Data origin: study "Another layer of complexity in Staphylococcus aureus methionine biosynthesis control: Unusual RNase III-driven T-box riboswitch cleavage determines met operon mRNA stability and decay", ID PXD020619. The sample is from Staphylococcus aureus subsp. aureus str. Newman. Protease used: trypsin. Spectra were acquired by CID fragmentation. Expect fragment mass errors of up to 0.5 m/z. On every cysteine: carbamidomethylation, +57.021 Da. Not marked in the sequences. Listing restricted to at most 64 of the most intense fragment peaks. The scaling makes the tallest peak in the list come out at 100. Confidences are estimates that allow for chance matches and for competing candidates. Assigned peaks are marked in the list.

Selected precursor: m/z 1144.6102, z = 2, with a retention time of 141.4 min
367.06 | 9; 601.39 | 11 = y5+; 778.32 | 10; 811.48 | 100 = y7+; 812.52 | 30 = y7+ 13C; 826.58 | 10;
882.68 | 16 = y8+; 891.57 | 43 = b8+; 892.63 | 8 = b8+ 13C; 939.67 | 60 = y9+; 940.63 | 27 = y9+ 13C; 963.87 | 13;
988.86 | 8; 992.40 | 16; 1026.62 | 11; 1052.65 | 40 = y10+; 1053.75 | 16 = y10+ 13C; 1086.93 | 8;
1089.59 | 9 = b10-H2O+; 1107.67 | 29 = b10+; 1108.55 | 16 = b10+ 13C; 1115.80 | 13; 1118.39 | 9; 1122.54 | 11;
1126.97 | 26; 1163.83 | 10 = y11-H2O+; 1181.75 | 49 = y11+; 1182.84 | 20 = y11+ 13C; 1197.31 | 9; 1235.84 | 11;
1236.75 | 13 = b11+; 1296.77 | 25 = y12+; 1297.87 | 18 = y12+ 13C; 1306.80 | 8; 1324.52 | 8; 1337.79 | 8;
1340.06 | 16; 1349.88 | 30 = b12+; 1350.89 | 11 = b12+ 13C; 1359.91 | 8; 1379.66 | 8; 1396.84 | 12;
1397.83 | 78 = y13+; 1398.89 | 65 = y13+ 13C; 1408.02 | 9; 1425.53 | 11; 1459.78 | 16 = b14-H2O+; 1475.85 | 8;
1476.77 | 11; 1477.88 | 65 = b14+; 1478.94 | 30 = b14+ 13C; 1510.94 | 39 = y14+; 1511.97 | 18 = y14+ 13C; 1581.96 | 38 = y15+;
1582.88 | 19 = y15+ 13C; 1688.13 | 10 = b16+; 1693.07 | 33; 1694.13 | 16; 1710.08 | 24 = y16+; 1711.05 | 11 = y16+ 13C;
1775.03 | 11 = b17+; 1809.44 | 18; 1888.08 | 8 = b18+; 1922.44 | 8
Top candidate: K[Label:13C(6)15N(2)]DDIVQAITDELGAPLSLSER[Label:13C(6)15N(4)]
P(correct): 0.99
Modified residues: a heavy SILAC label on K1 and a heavy SILAC label on R21; Chemical formula: C85[13C]12H164N20[15N]6O36; Calculated monoisotopic mass: 2287.2026 Da; Intensity explained: 74%; Protein: Putative aldehyde dehydrogenase (SAV2122, Q99SD6); Protein positions: 81-101; Species: Staphylococcus aureus; Order taken from the database: K1-V5, P15-L16, S19-R21